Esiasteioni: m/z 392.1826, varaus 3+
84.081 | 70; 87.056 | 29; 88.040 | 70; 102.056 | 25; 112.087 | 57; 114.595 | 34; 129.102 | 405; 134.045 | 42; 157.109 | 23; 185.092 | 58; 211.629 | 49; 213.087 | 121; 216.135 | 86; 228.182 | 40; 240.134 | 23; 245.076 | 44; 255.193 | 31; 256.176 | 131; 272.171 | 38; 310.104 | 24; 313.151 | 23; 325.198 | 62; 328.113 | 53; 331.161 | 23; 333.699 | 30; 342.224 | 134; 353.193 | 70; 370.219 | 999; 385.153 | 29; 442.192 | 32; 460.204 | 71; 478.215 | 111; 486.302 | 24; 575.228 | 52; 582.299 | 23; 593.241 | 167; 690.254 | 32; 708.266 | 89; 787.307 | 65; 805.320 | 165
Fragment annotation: 84.08 imm(K-NH3); 87.06 imm(N); 88.04 imm(D); 102.06 imm(E); 112.09 imm(R-NH3); 134.05 y1; 185.09 internal PD-CO; 213.09 internal PD; 216.14 internal SK; 228.18 a2; 245.08 y2-H2O; 256.18 b2; 313.15 internal DSK-H2O; 328.11 internal PDD; 331.16 internal DSK; 342.22 a3; 353.19 b3-NH3; 370.22 b3; 460.20 y4-H2O; 478.22 y4; 575.23 y5-H2O; 582.30 b5; 593.24 y5; 690.25 y6-H2O; 708.27 y6; 787.31 y7-H2O; 805.32 y7
Rank 1: RVNPDDSKED
Conf.: 0.99
Modified residues: none
Elemental formula: C46H75N15O21
Theoretical neutral mass: 1173.5262 Da
Error: -0.2 ppm
Backbone bonds with an ion: 6 of 9
Order not fixed by the main ion series: R1-V2, S7-E9

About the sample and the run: Affinity-purification mass spectrometry was used to map physical interactions between 26 SARS-CoV-2 proteins, used as baits, and human host proteins in cultured human cells, to find druggable host factors. Tagged SARS-CoV-2 proteins expressed in human cells, affinity purified with interacting host proteins, digested and analysed by LC-MS/MS on a Q Exactive Plus; results processed with MaxQuant. Cleaved with trypsin. Instrument of acquisition: Q Exactive Plus.